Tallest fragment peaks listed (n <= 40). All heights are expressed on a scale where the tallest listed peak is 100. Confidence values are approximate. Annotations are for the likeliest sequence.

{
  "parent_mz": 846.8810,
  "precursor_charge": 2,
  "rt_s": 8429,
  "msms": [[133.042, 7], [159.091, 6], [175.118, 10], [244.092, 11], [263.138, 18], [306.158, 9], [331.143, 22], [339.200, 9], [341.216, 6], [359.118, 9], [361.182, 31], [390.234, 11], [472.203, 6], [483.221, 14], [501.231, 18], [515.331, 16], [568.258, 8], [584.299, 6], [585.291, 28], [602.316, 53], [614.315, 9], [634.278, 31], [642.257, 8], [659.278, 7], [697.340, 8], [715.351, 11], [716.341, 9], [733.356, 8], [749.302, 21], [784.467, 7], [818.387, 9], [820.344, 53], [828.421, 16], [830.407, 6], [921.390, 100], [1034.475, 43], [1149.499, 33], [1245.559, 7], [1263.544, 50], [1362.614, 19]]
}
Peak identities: y1 +R 175.118, y6 634.278, y7 +D 749.302, y8 +A 820.344, y9 +T 921.390, y10 +L 1034.475, y11 +D 1149.499, y12 +N 1263.544, y13 +V 1362.614, b3 +LGC[+57.0215] 331.143, b6 +VND 659.278, b6-NH3 642.257, GGE internal 244.092, C(cam) immonium 133.042
Shortlist:
* LGC[+57.0215]VNDLTADSGGEER | 98%
PTMs: carbamidomethylation on C3 | Formula: C66H109N21O29S | Precursor mass error: +3.2 ppm | Precursor neutral mass: 1691.747 Da | Order taken from the database: L1-C3, S11-E15

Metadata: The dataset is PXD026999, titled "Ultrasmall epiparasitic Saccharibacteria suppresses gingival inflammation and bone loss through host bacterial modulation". Taxonomy: Schaalia odontolytica. Cleavage enzyme: trypsin. Run on Orbitrap Fusion.